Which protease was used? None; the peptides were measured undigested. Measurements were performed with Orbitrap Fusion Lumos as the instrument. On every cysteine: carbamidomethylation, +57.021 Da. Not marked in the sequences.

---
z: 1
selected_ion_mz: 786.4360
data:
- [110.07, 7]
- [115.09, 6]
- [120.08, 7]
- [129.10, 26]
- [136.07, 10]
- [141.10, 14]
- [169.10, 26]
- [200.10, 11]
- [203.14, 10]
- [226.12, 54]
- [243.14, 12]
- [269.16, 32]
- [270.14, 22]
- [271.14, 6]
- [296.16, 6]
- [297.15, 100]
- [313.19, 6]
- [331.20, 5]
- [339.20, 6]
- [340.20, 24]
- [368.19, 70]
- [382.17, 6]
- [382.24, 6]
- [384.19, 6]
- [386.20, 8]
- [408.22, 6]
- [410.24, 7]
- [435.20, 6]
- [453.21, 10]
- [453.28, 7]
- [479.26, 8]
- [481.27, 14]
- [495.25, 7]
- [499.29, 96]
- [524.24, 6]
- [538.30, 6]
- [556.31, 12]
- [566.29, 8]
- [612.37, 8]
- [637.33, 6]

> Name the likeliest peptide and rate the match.
  SSLPAGAAL (0.95)

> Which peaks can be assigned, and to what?
int AGA	200.10
y2	203.14
int PAG	226.12
int AGAA	271.14
int PAGA	297.15
y4-H2O	313.19
y4	331.20
int LPAG	339.20
int PAGAA	368.19
b6-H2O	495.25
y6	499.29
b7-H2O	566.29
y7	612.37
b8-H2O	637.33